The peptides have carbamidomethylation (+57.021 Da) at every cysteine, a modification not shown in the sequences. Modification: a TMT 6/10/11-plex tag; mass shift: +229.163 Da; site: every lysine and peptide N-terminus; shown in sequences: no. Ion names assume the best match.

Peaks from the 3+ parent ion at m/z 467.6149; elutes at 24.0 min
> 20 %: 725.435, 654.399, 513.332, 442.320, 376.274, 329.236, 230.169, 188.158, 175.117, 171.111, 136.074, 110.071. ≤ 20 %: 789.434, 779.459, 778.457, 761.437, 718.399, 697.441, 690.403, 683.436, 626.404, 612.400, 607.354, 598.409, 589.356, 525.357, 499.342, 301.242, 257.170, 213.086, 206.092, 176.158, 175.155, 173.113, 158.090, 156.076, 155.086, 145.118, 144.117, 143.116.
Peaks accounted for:
376.274 y1+
513.332 y2+
257.170 y2++
612.400 y3+
683.436 y4+
329.236 b1+
442.320 b2+
589.356 b3+
718.399 b4+
789.434 b5+
525.357 b3-CH4SO+
654.399 b4-CH4SO+
725.435 b5-CH4SO+
301.242 a1+
690.403 a4+
761.437 a5+
110.071 imm. H
230.169 tag ion
Likeliest peptide: VLM(+15.99)EAVHK (prob. 0.99)
Modified residues: oxidation on M3
Molecular formula: C57[13C]8H111N13[15N]2O16S
Monoisotopic mass: 1399.8263 Da
Precursor error: -2.4 ppm
Bond coverage: 7 of 7
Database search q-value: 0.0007
Protein match: Ribosomal protein L19 (HaLaN_19390, A0A699ZHC1)
Residues: 137-144
Observed mass: 1399.823 Da

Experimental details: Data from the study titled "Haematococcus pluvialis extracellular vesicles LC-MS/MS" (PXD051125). The proteins had been digested by trypsin.